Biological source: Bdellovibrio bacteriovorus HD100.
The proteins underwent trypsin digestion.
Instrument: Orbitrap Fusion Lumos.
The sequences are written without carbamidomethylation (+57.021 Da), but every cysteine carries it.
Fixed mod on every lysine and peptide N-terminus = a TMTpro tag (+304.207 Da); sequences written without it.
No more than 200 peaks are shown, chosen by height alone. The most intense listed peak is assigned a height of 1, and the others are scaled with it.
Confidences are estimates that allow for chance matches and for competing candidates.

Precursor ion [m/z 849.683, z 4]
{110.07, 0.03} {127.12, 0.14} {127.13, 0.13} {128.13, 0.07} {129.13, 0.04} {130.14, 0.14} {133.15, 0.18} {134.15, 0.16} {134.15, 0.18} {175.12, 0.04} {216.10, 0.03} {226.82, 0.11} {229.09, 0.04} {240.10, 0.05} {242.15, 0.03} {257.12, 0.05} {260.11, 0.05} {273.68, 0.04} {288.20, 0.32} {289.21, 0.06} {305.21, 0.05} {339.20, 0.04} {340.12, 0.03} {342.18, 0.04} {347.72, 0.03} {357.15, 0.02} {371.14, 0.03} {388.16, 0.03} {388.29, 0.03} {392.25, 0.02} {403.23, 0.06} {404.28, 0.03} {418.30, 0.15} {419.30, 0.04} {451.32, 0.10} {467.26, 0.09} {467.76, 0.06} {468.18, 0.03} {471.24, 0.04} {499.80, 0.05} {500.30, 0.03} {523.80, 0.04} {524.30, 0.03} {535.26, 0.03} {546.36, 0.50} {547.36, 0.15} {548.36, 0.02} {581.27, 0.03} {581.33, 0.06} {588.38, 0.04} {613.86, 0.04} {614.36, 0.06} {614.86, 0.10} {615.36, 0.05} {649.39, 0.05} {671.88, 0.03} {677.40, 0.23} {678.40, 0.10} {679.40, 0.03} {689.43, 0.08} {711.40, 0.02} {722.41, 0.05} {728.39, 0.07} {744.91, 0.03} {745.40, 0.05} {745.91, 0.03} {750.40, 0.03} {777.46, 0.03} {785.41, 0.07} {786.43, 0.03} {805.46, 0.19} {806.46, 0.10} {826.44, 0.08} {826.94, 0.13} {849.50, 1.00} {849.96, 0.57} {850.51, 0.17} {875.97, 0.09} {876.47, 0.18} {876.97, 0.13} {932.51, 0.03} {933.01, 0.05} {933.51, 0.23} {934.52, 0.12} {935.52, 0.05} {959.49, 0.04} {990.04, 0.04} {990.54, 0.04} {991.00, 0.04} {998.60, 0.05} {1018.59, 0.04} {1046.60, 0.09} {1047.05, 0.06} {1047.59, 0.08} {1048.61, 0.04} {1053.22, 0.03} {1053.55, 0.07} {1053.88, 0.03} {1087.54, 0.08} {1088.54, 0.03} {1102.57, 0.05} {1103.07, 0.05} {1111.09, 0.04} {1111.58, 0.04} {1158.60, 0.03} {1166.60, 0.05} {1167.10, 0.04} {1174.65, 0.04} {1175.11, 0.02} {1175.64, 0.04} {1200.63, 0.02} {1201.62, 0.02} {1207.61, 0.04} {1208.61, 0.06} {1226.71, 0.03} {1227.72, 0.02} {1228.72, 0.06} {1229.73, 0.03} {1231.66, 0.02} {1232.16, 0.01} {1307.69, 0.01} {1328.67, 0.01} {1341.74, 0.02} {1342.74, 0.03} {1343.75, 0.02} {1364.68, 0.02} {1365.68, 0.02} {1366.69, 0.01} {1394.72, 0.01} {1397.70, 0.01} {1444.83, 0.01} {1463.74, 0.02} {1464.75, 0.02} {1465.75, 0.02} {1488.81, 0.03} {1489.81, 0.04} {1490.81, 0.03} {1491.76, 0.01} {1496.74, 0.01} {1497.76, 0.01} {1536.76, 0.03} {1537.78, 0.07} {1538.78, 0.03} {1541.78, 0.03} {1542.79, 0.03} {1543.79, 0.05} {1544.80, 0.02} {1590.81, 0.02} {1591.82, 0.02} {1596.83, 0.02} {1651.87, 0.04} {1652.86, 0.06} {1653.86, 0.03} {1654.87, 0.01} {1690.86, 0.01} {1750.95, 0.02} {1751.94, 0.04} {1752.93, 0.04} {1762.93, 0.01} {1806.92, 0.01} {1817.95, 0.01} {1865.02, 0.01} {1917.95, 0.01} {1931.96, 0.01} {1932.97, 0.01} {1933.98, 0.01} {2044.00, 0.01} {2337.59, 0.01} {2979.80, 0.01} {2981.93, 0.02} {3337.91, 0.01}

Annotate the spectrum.
451.32 = y1+; 588.38 = y2+; 689.43 = y3+; 1018.59 = y6+; 1228.72 = y8+; 614.86 = y8++; 1342.74 = y9+; 671.88 = y9++; 722.41 = y10++; 786.43 = y11++; 991.00 = y14++; 581.33 = b2+; 728.39 = b3+; 785.41 = b4+; 959.49 = b6+; 1087.54 = b7+; 1200.63 = b8+; 1397.70 = b10-H2O+; 110.07 = imm(H); 305.21 = whole tag; 127.12 = tag reporter; 127.13 = tag reporter; 128.13 = tag reporter; 129.13 = tag reporter; 130.14 = tag reporter; 133.15 = tag reporter; 134.15 = tag reporter; 134.15 = tag reporter; 615.36 = y8++ isotope; 1088.54 = b7+ isotope; 1229.73 = y8+ isotope; 1343.75 = y9+ isotope

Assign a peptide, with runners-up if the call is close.
EFFGSSQLSQFM[Oxidation]DQTNPLSEITHK [99%]